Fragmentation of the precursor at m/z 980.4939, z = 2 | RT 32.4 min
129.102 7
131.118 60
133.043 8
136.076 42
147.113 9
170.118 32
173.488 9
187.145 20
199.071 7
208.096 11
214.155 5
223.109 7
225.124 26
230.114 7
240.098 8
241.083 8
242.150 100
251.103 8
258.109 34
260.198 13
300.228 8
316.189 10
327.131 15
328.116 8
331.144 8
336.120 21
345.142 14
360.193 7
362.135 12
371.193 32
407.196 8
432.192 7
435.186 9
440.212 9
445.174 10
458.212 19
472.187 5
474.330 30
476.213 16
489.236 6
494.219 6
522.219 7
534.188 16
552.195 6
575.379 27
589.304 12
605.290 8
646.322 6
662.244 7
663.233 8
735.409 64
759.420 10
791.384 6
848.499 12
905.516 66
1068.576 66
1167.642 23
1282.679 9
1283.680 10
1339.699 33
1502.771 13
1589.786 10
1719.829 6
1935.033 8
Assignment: IQESYGDVYGIC(cam)TK(hib)LK, probability 90%
Monoisotopic mass: 1958.9659 Da; Mass error: +3.7 ppm; Explained intensity: 70%; Bond coverage: 14 of 15; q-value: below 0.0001; Organism: Mus musculus; Measured neutral mass: 1958.973 Da
Matched peaks:
| m/z | ion |
|---|---|
| 129.102 | y1-H2O |
| 133.043 | imm. C(cam) |
| 136.076 | imm. Y |
| 147.113 | y1 |
| 214.155 | a2 |
| 223.109 | SY-CO internal |
| 225.124 | b2-NH3 |
| 230.114 | QE-CO internal |
| 240.098 | QE-H2O internal |
| 242.150 | b2 |
| 251.103 | SY internal |
| 258.109 | QE internal |
| 260.198 | y2 |
| 316.189 | TK(hib) internal |
| 327.131 | QES-H2O internal |
| 331.144 | GIC(cam) internal |
| 336.120 | YGD internal |
| 345.142 | QES internal |
| 371.193 | b3 |
| 432.192 | GIC(cam)T internal |
| 435.186 | YGDV internal |
| 440.212 | b4-H2O |
| 474.330 | y3 |
| 575.379 | y4 |
| 589.304 | IC(cam)TK(hib) internal |
| 735.409 | y5 |
| 848.499 | y6 |
| 905.516 | y7 |
| 1068.576 | y8 |
| 1167.642 | y9 |
| 1282.679 | y10 |
| 1283.680 | y10 M+1 |
| 1339.699 | y11 |
| 1502.771 | y12 |
| 1589.786 | y13 |

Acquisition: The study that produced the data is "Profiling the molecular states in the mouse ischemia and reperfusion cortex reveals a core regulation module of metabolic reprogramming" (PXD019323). The biological source of the sample is Mus musculus. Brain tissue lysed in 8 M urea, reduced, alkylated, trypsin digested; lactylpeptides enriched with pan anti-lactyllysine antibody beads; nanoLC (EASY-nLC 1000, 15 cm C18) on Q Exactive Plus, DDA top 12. The proteins underwent trypsin digestion. MS/MS on Q Exactive Plus, fragmentation by HCD.